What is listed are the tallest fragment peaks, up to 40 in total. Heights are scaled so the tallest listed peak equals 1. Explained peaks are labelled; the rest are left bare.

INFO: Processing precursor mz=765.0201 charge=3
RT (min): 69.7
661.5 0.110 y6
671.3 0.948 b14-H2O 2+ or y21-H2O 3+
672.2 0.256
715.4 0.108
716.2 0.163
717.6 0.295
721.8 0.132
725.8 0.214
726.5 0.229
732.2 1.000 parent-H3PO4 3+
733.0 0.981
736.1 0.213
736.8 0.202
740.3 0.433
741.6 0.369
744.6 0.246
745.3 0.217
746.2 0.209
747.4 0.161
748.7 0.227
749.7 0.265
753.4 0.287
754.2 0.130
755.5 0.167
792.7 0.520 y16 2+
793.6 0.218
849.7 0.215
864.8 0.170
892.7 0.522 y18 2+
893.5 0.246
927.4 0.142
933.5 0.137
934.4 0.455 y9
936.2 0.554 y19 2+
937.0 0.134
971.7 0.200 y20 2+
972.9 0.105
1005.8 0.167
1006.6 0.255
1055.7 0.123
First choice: S[Phospho]PSASSLSSMSSVASSVSSKPSR
Assignment confidence: 0.75
Other candidates: SPS[Phospho]ASSLSSMSSVASSVSSKPSR - 0.10
Source protein: CAP-Gly domain-containing linker protein 1 (Clip1, Q922J3) | Location: 309-331 | Organism: Mus musculus | Precursor neutral mass: 2292.038 Da

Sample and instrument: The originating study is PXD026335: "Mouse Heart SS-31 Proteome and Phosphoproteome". Sample organism: Mus musculus. Sample details: material: heart; extract: phosphopeptide enrichment (Fe-IMAC); method: LTQ Orbitrap Velos, CID ion trap MS/MS. Protease used: trypsin. Method used for fragmentation: CID. Fragments were measured at unit resolution, so match them within 0.5 m/z.